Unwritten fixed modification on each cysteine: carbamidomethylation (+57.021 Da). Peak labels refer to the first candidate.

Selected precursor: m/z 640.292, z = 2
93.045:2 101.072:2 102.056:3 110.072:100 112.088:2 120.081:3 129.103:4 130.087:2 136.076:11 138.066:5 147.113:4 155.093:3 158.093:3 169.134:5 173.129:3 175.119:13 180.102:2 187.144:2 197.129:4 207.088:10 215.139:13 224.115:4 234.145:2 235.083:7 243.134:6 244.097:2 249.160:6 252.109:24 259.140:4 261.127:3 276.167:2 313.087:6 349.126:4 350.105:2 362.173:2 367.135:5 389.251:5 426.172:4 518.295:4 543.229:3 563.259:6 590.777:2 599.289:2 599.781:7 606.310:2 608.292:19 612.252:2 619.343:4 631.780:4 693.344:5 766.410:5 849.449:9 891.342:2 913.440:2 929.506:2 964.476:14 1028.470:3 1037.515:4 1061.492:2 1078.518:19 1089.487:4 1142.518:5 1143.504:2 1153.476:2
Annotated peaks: 102.056 immonium E; 110.072 immonium H; 112.088 immonium R-NH3; 120.081 immonium F; 158.093 y1-NH3; 175.119 y1; 187.144 internal LT-CO; 197.129 internal LT-H2O; 215.139 internal LT; 224.115 a2; 235.083 b2-NH3; 243.134 internal EL; 252.109 b2; 259.140 y2-NH3; 276.167 y2; 349.126 b3-H2O; 367.135 b3; 389.251 y3; 518.295 y4; 608.292 precursor-CH4SO^2+; 619.343 y5; 631.780 precursor-NH3^2+; 766.410 y6; 849.449 y7-CH4SO; 891.342 b7; 913.440 y7; 964.476 y8-CH4SO; 1028.470 y8; 1078.518 y9-CH4SO; 1142.518 y9
Sequence: HNDM[+15.9949]FTELTR
Confidence: 99%
Close rivals: none in contention
Mods: oxidation on M4
Elemental formula: C53H82N16O19S
Theoretical neutral mass: 1278.5663 Da
Intensity explained: 70%
Bonds covered: 9 of 9
From protein: Adenosine kinase (adk-1, Q93934)
Protein positions: 45-54
Precursor neutral mass: 1278.569 Da
Residues the ladder does not order: none

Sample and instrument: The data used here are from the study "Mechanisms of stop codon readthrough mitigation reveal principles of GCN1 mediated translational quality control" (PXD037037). The study covers Caenorhabditis elegans and Homo sapiens. Enzyme used for proteolysis: trypsin. Fragmentation: HCD; instrument: Q Exactive HF.